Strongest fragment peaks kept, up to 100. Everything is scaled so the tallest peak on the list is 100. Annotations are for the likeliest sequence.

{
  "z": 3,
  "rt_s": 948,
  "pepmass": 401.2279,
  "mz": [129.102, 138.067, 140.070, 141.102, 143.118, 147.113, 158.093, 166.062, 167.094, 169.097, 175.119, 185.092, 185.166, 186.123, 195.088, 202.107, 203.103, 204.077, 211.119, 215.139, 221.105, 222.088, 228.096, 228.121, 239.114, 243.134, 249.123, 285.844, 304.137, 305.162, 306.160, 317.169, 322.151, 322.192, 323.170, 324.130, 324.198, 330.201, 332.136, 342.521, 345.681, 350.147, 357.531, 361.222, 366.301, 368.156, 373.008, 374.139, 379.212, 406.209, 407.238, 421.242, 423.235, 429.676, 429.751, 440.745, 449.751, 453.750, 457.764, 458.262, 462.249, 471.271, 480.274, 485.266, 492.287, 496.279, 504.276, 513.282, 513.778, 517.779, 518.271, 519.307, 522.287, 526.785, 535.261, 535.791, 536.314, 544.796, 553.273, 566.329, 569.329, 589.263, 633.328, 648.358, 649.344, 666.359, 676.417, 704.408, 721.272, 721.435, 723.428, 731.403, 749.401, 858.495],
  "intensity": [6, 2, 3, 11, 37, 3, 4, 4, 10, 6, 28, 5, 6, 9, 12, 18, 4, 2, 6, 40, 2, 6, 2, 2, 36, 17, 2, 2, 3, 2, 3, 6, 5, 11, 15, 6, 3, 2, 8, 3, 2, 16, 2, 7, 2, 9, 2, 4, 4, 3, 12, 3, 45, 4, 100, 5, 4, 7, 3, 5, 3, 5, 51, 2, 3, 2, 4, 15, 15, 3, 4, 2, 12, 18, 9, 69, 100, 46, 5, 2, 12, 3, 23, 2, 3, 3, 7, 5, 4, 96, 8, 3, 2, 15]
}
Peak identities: 536.314 y4, 429.751 y6²⁺, 721.435 y5, 535.791 y8-H2O²⁺, 480.274 y7²⁺, 544.796 y8²⁺, 423.235 y3, 215.139 a2, 239.114 int(TH), 175.119 y1, 243.134 b2, 350.147 int(ETH-H2O), 858.495 y6, 368.156 int(ETH), 361.222 y5²⁺, 211.119 int(TH-CO), 553.273 int(ETHK[+57.0215]), 471.271 y7-H2O²⁺, 440.745 b7²⁺, 704.408 y5-NH3, 158.093 y1-NH3, 421.242 y6-NH3²⁺, 406.209 y3-NH3, 666.359 b5, 305.162 y2-NH3, 221.105 int(TH-H2O), 249.123 int(TF)
Putative IDs:
1) IETHK[+57.0215]LTFR - fairly high, 90%
Error: +0.3 ppm
Bond coverage: 8 of 8
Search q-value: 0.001
Order taken from the database: none

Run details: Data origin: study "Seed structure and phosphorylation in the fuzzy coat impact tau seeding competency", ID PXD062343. The sample material stems from Homo sapiens. The study asks how tau filament core structure and phosphorylation of the disordered fuzzy coat affect tau seeding in primary neurons and mice. For the proteomics part, tau was phosphorylated in vitro with single kinases (CK1 delta, GSK3 beta, SAPK4) or a combination of all three. Excised gel bands were analysed by LC-MS/MS to map phosphorylation sites against untreated tau, with one run per treatment. Sample conditions: treatment: GSK3 beta + SAPK4 (MAPK13) + CK1 delta kinases. The peptides come from proteins digested with trypsin. The instrument was Orbitrap Exploris 480, and the fragmentation method was HCD.